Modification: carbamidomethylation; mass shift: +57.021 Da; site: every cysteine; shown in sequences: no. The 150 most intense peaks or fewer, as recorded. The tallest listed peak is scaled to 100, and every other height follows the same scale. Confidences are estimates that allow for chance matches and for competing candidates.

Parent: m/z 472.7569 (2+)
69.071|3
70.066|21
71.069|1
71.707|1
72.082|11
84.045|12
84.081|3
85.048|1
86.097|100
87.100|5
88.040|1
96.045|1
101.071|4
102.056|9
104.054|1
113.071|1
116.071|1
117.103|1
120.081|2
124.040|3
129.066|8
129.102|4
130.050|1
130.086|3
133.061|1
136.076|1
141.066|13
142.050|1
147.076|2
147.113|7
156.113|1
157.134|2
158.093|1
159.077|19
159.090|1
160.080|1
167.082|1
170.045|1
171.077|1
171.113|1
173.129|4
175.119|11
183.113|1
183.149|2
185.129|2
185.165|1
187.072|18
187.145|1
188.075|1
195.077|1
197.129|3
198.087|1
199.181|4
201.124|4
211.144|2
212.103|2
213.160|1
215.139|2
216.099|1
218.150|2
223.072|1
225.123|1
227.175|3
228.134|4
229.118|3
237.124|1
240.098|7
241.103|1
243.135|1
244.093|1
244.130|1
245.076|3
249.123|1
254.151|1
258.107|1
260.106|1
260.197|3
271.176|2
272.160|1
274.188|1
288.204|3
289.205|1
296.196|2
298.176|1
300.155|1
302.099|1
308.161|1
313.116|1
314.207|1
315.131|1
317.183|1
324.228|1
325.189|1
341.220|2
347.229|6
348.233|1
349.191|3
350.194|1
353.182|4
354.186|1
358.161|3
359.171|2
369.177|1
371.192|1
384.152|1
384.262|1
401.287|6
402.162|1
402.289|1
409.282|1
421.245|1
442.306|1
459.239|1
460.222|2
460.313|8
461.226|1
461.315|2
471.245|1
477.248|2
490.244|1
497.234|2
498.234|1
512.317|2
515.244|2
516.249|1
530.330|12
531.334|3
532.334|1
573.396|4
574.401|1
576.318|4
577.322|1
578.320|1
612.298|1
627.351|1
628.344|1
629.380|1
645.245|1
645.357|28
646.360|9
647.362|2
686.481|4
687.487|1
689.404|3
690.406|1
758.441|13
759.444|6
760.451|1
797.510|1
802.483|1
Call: GEIDELLR
Probability correct: 99%
Next best: none close
Mods: none
Precursor neutral mass: 943.499 Da
Cleavage: one end was not made by the enzyme
Fragment ions: y1 175.119 | y2 288.204 | y3 401.287 | y4 530.330 | y5 645.357 | y6 758.441 | b2 187.072 | b3 300.155 | y1-NH3 158.093 | y2-NH3 271.176 | y3-NH3 384.262 | y4-H2O 512.317 | y5-H2O 627.351 | a2 159.077 | a3 272.160 | LL-CO internal 199.181 | ID-CO internal 201.124 | EI-CO internal 215.139 | EI-H2O internal 225.123 | LL internal 227.175 | ID internal 229.118 | EI internal 243.135 | DE internal 245.076 | EID internal 358.161 | IDEL internal 471.245 | imm(E-H2O) 84.045 | imm(L/I) 86.097 | imm(D) 88.040 | imm(E) 102.056 | imm(E-H2O)+i 85.048 | imm(L/I)+i 87.100 | a2+i 160.080 | b2+i 188.075 | y2+i 289.205 | y3+i 402.289 | y4+i 531.334 | y4+2i 532.334 | y5+i 646.360 | y5+2i 647.362 | y6+i 759.444 | y6+2i 760.451

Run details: Proteolysis was carried out with trypsin. Fragmentation type: HCD.